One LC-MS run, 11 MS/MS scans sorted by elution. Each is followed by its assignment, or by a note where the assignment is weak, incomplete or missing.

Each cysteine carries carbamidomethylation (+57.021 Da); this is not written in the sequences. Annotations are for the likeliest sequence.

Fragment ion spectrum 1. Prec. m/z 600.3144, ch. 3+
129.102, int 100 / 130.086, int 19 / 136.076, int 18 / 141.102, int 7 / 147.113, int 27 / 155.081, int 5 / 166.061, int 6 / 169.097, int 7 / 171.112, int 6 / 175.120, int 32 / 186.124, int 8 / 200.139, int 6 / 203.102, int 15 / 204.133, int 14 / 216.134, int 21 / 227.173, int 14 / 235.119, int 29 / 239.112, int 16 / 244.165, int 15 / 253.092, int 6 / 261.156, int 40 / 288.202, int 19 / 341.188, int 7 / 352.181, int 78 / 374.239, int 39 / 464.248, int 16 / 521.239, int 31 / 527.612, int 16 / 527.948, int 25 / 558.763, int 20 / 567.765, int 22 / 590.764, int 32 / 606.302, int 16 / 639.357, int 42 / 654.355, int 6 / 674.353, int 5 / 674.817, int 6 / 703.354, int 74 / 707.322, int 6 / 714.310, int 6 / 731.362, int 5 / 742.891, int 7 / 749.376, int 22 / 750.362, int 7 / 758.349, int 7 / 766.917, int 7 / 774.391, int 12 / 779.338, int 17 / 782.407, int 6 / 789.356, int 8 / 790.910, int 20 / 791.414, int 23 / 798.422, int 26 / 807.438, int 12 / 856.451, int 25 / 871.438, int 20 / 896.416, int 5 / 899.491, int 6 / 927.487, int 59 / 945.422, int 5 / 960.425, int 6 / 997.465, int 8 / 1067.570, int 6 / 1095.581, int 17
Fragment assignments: 175.120 (y1) | 606.302 (y5) | 703.354 (y6) | 352.181 (y6++) | 774.391 (y7) | 871.438 (y8) | 798.422 (y15++) | 203.102 (b2) | 856.451 (b8) | 927.487 (b9) | 464.248 (b9++) | 1095.581 (b11) | 639.357 (y6-CH4SO) | 899.491 (a9)
Best candidate: TTATRPVEAPAPGVM(+15.99)QR at M+1
Estimated confidence: probable
Other candidates: n/a
Theoretical neutral mass: 1796.9203 Da

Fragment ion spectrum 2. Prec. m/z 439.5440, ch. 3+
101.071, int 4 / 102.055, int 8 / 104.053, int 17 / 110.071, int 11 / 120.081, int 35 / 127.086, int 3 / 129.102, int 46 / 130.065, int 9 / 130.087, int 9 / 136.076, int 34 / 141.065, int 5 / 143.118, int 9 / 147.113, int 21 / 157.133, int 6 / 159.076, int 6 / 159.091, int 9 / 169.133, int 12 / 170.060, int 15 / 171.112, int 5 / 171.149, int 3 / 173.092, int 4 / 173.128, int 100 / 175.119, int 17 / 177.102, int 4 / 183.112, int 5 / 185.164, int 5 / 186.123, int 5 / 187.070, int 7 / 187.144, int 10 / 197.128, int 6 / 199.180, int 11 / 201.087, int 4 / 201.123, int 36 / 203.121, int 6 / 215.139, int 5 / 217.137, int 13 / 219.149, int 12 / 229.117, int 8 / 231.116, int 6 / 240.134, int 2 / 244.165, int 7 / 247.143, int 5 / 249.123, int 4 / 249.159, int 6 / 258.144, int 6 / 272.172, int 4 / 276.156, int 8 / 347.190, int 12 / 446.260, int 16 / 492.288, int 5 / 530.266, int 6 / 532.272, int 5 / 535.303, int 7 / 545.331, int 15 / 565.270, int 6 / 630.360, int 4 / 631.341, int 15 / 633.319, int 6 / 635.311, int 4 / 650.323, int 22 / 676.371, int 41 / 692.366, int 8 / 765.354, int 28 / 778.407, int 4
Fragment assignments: 147.113 (y1) | 276.156 (y2) | 347.190 (y3) | 532.272 (y5) | 215.139 (b2) | 129.102 (y1-H2O) | 130.087 (y1-NH3) | 258.144 (y2-H2O) | 197.128 (b2-H2O) | 187.144 (a2) | 102.055 (Imm-E) | 136.076 (Imm-Y)
Best candidate: TLEYYNANAEK at M+1
Estimated confidence: likely
Other candidates: n/a

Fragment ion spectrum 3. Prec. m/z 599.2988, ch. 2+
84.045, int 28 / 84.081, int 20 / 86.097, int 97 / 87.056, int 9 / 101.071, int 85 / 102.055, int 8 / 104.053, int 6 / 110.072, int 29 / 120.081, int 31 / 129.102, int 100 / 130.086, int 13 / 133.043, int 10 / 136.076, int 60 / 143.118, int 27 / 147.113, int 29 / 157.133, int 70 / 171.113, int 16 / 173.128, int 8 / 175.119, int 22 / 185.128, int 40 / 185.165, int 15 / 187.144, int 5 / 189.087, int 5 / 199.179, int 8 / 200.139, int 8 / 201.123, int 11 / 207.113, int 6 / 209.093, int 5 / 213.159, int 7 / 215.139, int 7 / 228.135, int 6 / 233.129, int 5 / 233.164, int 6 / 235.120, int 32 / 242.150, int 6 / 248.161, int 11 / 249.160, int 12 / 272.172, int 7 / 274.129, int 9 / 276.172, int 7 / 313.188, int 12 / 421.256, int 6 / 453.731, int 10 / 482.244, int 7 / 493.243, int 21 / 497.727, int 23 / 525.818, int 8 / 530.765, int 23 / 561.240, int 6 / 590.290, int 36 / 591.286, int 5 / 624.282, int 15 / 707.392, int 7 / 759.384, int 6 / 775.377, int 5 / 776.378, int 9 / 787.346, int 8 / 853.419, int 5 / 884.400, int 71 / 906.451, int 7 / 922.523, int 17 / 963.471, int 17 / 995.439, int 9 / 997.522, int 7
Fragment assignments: 147.113 (y1) | 248.161 (y2) | 493.243 (y5) | 624.282 (y6) | 787.346 (y7) | 884.400 (y8) | 185.128 (b2) | 313.188 (b3) | 129.102 (y1-H2O) | 130.086 (y1-NH3) | 995.439 (y9-NH3) | 497.727 (y9-H2O++) | 157.133 (a2) | 242.150 (LQ internal) | 84.045 (Imm-Q-NH3) | 84.081 (Imm-K-NH3) | 86.097 (Imm-L/I) | 101.071 (Imm-Q) | 104.053 (Imm-M) | 136.076 (Imm-Y)
Best candidate: ALQPYMGGMTK at M+1
Estimated confidence: confident
Other candidates: n/a
Theoretical neutral mass: 1195.5730 Da

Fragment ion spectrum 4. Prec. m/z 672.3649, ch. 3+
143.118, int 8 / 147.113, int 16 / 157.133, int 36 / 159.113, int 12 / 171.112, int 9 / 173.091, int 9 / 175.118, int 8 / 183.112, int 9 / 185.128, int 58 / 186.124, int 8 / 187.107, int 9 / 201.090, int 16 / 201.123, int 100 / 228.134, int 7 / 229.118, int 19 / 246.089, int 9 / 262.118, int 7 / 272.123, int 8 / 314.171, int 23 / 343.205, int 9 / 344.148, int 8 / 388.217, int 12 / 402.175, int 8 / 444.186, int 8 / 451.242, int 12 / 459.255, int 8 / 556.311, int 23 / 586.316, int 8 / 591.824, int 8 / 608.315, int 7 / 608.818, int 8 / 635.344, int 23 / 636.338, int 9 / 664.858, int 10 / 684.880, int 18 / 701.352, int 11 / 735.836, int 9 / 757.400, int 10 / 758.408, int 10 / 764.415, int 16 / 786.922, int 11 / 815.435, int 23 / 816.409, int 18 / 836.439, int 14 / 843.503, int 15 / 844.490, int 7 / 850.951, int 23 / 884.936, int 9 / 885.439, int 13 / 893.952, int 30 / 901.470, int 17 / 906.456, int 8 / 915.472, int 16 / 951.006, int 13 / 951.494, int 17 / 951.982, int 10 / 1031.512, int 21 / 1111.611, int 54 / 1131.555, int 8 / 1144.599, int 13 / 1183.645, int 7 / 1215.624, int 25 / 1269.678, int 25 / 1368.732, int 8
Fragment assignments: 147.113 (y1) | 764.415 (y8) | 901.470 (y9) | 451.242 (y9++) | 1111.611 (y11) | 556.311 (y11++) | 591.824 (y12++) | 1269.678 (y13) | 635.344 (y13++) | 1368.732 (y14) | 684.880 (y14++) | 758.408 (y15++) | 786.922 (y16++) | 815.435 (y17++) | 850.951 (y18++) | 915.472 (y19++) | 185.128 (b2) | 314.171 (b3) | 884.936 (b19++) | 906.456 (y19-H2O++) | 885.439 (b10-H2O) | 157.133 (a2) | 159.113 (VS-CO internal) | 183.112 (TV-H2O internal) | 187.107 (VS internal) | 201.123 (TV internal) | 262.118 (GGF internal) | 272.123 (AEA internal)
Best candidate: IAEAGGFVSAPIHSSVSGTVK at M+1
Estimated confidence: probable
Other candidates: n/a
Theoretical neutral mass: 2013.0531 Da

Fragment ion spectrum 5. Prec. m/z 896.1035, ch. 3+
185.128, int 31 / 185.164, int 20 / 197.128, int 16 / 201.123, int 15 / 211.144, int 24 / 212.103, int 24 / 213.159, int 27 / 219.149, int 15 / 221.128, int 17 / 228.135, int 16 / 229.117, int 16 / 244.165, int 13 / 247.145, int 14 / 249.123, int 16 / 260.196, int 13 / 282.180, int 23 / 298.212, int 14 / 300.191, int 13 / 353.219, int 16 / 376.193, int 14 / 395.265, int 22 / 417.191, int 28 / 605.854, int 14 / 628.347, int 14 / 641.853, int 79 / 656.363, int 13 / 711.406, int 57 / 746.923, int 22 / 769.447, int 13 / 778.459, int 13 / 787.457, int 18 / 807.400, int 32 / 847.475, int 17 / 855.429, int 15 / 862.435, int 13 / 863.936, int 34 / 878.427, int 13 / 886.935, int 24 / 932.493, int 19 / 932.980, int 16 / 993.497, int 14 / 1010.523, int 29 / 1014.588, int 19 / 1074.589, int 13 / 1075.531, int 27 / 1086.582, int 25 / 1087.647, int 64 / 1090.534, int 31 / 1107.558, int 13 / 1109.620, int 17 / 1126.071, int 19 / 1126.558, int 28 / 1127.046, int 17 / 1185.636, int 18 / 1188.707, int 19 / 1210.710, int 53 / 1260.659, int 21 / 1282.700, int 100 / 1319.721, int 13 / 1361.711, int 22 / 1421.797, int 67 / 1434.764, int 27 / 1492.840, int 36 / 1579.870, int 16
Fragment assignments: 260.196 (y2) | 778.459 (y6) | 1087.647 (y9) | 1188.707 (y10) | 1319.721 (y11) | 1434.764 (y12) | 932.493 (y16++) | 1010.523 (y18++) | 1090.534 (y19++) | 1126.071 (y20++) | 249.123 (b2) | 417.191 (b3-H2O) | 221.128 (a2)
Best candidate: FTWACGVESNVDMTPVIKENFIK at M+1
Estimated confidence: confident
Other candidates: n/a
Theoretical neutral mass: 2684.2978 Da

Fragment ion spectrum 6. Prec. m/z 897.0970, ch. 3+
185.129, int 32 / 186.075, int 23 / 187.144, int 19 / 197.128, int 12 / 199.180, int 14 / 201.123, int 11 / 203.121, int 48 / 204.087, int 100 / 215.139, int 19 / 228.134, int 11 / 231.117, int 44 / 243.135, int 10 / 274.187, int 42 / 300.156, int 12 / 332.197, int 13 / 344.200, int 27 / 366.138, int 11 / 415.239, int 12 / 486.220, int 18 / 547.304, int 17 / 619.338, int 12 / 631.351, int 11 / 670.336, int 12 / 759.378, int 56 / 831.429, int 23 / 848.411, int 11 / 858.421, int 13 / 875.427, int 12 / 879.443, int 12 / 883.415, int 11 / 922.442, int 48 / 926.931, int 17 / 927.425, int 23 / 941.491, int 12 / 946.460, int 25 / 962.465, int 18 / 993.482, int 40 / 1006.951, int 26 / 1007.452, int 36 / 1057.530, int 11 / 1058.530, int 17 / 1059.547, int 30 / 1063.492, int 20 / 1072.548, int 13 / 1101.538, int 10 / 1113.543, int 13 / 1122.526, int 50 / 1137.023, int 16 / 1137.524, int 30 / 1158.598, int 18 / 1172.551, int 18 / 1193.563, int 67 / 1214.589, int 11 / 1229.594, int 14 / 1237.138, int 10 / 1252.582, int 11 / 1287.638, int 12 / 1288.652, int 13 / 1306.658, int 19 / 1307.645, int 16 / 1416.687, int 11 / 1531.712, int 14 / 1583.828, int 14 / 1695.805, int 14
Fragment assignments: 274.187 (y2) | 631.351 (y5) | 831.429 (y7) | 946.460 (y8) | 1059.547 (y9) | 1158.598 (y10) | 1287.638 (y11) | 1416.687 (y12) | 1531.712 (y13) | 883.415 (y15++) | 926.931 (y16++) | 1006.951 (y17++) | 1063.492 (y18++) | 1137.023 (y19++) | 1172.551 (y20++) | 231.117 (b2) | 344.200 (b3) | 415.239 (b4) | 922.442 (b8) | 993.482 (b9) | 203.121 (a2) | 300.156 (LDA internal) | 332.197 (LAF internal) | 927.425 (y16++ isotope) | 1007.452 (y17++ isotope) | 1137.524 (y19++ isotope) | 1288.652 (y11 isotope)
Best candidate: MVLAFLCSAYDEEVLDAEKNDVR at M+2
Estimated confidence: confident
Other candidates: n/a
Theoretical neutral mass: 2686.2619 Da

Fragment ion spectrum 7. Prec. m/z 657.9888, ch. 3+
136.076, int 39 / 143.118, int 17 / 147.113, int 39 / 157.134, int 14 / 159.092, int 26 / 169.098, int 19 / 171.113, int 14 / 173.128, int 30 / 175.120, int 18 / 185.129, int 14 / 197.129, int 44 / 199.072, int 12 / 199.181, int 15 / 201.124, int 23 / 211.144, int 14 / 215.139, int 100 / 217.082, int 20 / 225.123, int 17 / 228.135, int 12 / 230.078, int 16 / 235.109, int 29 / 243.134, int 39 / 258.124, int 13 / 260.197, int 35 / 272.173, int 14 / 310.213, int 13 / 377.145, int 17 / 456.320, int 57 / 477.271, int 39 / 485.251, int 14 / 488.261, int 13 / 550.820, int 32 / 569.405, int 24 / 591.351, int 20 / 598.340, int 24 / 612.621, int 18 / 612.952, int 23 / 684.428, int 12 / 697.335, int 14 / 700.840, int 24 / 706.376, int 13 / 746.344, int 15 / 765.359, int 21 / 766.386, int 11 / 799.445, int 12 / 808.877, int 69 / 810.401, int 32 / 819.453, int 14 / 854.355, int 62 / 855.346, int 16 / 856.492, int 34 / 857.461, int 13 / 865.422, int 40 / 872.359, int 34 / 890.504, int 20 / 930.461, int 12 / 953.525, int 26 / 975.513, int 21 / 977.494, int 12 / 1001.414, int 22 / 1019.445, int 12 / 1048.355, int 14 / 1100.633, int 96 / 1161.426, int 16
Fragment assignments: 147.113 (y1) | 260.197 (y2) | 456.320 (y4) | 569.405 (y5) | 684.428 (y6) | 799.445 (y7) | 856.492 (y8) | 953.525 (y9) | 477.271 (y9++) | 700.840 (y12++) | 765.359 (y13++) | 808.877 (y14++) | 865.422 (y15++) | 243.134 (b2) | 872.359 (b7) | 1019.445 (b8) | 225.123 (b2-H2O) | 854.355 (b7-H2O) | 1001.414 (b8-H2O) | 215.139 (a2) | 173.128 (LS-CO internal) | 197.129 (PV internal) | 199.072 (SE-H2O internal) | 201.124 (LS internal) | 211.144 (IP internal) | 217.082 (SE internal) | 310.213 (IPV internal) | 136.076 (Imm-Y)
Best candidate: ELLSEYDFPGDDIPVIK and a sodium ion in place of a proton (+21.982 Da), position not fixed by the fragments
Estimated confidence: probable
Other candidates: n/a

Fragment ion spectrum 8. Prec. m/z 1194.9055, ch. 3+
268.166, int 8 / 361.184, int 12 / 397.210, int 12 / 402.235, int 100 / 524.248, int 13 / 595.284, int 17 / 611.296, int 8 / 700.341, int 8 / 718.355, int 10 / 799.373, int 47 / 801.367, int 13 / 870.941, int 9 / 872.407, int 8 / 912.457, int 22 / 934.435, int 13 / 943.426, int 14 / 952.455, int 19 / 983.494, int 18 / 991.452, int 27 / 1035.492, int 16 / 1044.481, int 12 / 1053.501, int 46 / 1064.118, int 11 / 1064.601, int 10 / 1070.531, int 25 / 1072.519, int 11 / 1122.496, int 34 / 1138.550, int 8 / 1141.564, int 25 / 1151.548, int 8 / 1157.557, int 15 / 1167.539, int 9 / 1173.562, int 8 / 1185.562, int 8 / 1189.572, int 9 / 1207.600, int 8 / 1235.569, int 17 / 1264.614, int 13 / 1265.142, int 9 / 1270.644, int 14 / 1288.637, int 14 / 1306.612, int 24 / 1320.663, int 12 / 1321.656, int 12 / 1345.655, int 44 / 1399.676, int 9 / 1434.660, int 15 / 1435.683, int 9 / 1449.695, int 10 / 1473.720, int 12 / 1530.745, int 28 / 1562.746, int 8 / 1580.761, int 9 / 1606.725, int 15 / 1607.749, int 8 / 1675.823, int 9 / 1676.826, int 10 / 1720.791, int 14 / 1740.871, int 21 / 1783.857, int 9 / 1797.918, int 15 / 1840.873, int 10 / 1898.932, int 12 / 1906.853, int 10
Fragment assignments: 361.184 (y3) | 524.248 (y4) | 595.284 (y5) | 799.373 (y7) | 912.457 (y8) | 983.494 (y9) | 1070.531 (y10) | 1141.564 (y11) | 1288.637 (y12) | 1345.655 (y13) | 1473.720 (y14) | 1530.745 (y15) | 1740.871 (y17) | 870.941 (y17++) | 1898.932 (y19) | 952.455 (b9) | 1053.501 (b10) | 1320.663 (b13) | 1449.695 (b14) | 1580.761 (b15) | 934.435 (b9-H2O) | 1035.492 (b10-H2O) | 1189.572 (b12-H2O) | 1562.746 (b15-H2O) | 268.166 (PGI internal) | 397.210 (PGIE internal) | 1321.656 (b13 isotope)
Best candidate: TPGHPEYGLTPGIEMTTGPLGQGFASAIGFAYGER at M+3
Estimated confidence: probable
Other candidates: n/a
Theoretical neutral mass: 3578.7140 Da

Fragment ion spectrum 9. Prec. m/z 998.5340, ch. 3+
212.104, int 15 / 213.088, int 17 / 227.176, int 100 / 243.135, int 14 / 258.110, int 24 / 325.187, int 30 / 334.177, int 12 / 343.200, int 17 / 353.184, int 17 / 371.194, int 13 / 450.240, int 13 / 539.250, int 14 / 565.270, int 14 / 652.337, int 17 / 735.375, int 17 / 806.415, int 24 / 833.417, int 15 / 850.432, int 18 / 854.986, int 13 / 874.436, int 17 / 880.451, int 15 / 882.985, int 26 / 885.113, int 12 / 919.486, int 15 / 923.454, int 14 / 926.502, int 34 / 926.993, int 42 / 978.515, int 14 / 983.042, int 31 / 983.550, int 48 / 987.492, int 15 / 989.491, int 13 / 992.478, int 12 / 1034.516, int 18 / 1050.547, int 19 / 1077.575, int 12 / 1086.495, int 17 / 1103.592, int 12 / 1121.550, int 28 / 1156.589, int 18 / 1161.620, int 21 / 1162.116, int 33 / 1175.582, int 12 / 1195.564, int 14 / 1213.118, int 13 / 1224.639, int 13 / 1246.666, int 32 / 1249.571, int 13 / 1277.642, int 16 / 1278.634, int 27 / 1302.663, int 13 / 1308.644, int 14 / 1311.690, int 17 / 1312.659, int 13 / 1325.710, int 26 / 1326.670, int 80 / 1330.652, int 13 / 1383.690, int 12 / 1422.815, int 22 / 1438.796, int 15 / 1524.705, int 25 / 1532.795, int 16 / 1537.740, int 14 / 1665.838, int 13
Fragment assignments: 850.432 (y8) | 978.515 (y9) | 1325.710 (y12) | 1438.796 (y13) | 882.985 (y17++) | 926.502 (y18++) | 983.042 (y19++) | 1161.620 (y22++) | 1246.666 (y24++) | 258.110 (b3) | 371.194 (b4) | 833.417 (y8-NH3) | 1302.663 (y25-NH3++) | 353.184 (b4-H2O) | 539.250 (b6-H2O) | 652.337 (b7-H2O) | 343.200 (a4) | 983.550 (y19++ isotope) | 1162.116 (y22++ isotope)
Best candidate: EAGIEGLDEILSGPTAITFVKGDFIEAAK at M+2
Estimated confidence: probable
Other candidates: n/a
Theoretical neutral mass: 2990.5488 Da

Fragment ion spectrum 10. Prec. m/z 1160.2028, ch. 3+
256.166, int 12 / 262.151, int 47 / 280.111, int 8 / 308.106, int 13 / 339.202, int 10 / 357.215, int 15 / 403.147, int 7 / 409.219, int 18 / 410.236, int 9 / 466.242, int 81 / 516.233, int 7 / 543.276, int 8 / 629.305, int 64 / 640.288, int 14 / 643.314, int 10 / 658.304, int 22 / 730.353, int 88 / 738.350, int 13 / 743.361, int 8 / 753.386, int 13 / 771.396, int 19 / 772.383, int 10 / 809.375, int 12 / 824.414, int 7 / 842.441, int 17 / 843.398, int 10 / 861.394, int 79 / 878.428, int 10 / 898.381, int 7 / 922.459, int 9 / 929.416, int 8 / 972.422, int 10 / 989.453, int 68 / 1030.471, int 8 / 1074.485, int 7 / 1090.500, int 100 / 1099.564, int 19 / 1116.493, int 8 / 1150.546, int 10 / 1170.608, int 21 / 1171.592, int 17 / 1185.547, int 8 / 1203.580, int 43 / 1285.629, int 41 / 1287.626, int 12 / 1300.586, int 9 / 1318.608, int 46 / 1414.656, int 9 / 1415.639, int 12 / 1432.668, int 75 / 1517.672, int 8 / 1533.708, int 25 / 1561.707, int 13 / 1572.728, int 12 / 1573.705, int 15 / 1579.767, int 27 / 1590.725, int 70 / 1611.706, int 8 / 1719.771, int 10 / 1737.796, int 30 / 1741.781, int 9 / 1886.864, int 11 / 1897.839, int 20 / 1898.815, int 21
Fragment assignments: 262.151 (y2) | 409.219 (y3) | 466.242 (y4) | 629.305 (y5) | 730.353 (y6) | 861.394 (y7) | 989.453 (y8) | 1090.500 (y9) | 1203.580 (y10) | 1318.608 (y11) | 1533.708 (y13) | 1590.725 (y14) | 1737.796 (y15) | 1897.839 (y16) | 1074.485 (y28+++) | 256.166 (b3) | 357.215 (b4) | 543.276 (b6) | 658.304 (b7) | 771.396 (b8) | 1099.564 (b11) | 1170.608 (b12) | 1285.629 (b13) | 643.314 (b13++) | 1579.767 (b15) | 1886.864 (b17) | 972.422 (y8-NH3) | 1414.656 (y12-H2O) | 1415.639 (y12-NH3) | 1572.728 (y14-H2O) | 1573.705 (y14-NH3) | 1719.771 (y15-H2O) | 339.202 (b4-H2O) | 410.236 (b5-H2O) | 640.288 (b7-H2O) | 753.386 (b8-H2O) | 824.414 (b9-H2O) | 1185.547 (b22-NH3++) | 280.111 (FC-CO internal) | 308.106 (FC internal) | 403.147 (TADD internal)
Best candidate: AALTADDIAKEADFFCFGTNDLTQMTYGFSR at M+2
Estimated confidence: confident
Other candidates: n/a
Theoretical neutral mass: 3475.5701 Da

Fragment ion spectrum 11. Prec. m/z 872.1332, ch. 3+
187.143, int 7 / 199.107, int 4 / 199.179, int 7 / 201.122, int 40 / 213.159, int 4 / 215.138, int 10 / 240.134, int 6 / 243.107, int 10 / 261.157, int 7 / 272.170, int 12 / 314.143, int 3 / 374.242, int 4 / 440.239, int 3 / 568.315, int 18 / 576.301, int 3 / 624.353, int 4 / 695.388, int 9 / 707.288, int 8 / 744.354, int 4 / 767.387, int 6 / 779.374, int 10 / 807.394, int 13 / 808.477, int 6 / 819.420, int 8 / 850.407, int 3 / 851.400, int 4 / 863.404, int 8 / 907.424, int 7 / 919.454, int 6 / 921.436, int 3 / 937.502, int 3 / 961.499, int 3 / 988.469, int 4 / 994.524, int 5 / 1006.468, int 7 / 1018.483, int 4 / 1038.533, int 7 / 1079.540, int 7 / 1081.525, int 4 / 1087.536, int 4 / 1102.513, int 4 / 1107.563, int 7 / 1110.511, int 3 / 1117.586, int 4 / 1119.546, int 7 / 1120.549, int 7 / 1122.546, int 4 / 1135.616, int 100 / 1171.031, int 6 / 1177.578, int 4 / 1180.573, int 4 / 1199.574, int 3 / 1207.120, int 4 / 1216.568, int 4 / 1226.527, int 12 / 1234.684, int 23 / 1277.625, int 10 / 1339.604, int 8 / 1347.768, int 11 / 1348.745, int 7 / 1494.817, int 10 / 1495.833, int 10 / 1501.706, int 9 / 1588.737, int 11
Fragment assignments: 440.239 (y3) | 624.353 (y5) | 695.388 (y6) | 808.477 (y7) | 937.502 (y8) | 1135.616 (y10) | 568.315 (y10++) | 1234.684 (y11) | 1347.768 (y12) | 1494.817 (y13) | 1207.120 (y21++) | 201.122 (b2) | 1006.468 (b9) | 1119.546 (b10) | 988.469 (b9-H2O) | 199.107 (PT internal) | 213.159 (VL internal) | 261.157 (LF internal) | 374.242 (LFL internal) | 1120.549 (b10 isotope)
Best candidate: TVVDFETDVLFLVPTEIALAQHR at M+1
Estimated confidence: probable
Other candidates: n/a
Theoretical neutral mass: 2612.3850 Da
Organism: Homo sapiens

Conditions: Digestion protease: trypsin.